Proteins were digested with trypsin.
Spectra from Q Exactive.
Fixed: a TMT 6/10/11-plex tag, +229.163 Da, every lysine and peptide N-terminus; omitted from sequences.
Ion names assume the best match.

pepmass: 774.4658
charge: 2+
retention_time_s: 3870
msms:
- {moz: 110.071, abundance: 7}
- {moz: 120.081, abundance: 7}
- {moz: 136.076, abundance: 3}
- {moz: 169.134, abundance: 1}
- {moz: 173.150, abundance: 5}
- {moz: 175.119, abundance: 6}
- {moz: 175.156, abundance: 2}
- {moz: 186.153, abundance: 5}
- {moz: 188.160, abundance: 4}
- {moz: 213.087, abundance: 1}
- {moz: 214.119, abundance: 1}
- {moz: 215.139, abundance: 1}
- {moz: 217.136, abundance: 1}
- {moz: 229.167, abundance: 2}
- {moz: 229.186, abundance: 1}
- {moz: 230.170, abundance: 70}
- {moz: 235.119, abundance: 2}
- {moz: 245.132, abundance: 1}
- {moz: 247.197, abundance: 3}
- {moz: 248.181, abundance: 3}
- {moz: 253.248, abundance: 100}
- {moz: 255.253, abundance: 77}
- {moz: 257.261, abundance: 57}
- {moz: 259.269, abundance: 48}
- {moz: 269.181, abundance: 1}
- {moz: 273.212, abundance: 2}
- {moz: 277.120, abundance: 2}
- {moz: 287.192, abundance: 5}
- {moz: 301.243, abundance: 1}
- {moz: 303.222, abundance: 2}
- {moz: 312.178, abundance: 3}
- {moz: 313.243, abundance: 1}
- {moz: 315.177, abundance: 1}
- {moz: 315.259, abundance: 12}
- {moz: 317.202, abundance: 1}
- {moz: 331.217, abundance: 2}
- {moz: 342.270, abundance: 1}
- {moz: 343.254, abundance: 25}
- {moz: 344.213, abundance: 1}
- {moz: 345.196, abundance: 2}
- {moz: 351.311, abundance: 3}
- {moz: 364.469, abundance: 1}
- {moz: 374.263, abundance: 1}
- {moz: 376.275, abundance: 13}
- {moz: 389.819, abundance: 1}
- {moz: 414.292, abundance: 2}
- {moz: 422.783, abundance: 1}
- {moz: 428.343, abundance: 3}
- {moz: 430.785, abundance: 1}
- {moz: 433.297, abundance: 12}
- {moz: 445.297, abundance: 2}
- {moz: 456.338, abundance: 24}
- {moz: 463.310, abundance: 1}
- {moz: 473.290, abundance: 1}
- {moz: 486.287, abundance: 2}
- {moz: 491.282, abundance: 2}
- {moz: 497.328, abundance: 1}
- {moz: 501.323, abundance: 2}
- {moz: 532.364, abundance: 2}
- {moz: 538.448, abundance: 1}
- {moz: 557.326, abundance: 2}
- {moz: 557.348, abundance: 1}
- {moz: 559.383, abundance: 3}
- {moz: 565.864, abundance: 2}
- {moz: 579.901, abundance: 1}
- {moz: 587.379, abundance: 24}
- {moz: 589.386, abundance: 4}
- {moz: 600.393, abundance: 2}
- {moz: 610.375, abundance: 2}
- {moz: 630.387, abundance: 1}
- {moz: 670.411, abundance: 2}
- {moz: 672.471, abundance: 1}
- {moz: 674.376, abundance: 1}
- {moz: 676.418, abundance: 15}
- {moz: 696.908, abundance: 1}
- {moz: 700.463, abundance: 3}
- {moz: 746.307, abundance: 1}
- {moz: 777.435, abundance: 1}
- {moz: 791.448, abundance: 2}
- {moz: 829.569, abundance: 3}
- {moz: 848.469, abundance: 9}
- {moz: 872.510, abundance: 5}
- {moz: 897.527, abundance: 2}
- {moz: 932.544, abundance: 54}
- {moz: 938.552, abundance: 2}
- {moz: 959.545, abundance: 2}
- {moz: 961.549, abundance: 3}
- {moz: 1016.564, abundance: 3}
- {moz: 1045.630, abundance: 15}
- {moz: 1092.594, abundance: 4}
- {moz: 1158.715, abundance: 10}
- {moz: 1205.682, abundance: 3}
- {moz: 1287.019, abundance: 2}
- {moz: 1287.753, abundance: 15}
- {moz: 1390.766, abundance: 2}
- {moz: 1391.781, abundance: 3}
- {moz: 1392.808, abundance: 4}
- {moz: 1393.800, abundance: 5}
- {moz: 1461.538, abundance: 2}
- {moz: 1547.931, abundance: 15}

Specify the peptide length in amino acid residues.
11 residues long.

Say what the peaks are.
376.275: y1 | 433.297: y2 | 532.364: y3 | 589.386: y4 | 676.418: y5 | 791.448: y6 | 848.469: y7 | 961.549: y8 | 1092.594: y9 | 1205.682: y10 | 343.254: b1 | 456.338: b2 | 587.379: b3 | 700.463: b4 | 872.510: b6 | 959.545: b7 | 1016.564: b8 | 315.259: a1 | 428.343: a2 | 559.383: a3 | 672.471: a4 | 1547.931: precursor | 214.119: int GVG | 230.170: intact tag

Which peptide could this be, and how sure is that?
* LLMIGDSGVGK: 0.99

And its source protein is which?
Ras- protein rabc1 (KIW84_061139, A0A9D4W255, Pisum sativum), residues 19 to 29 (shared; other genes: 2).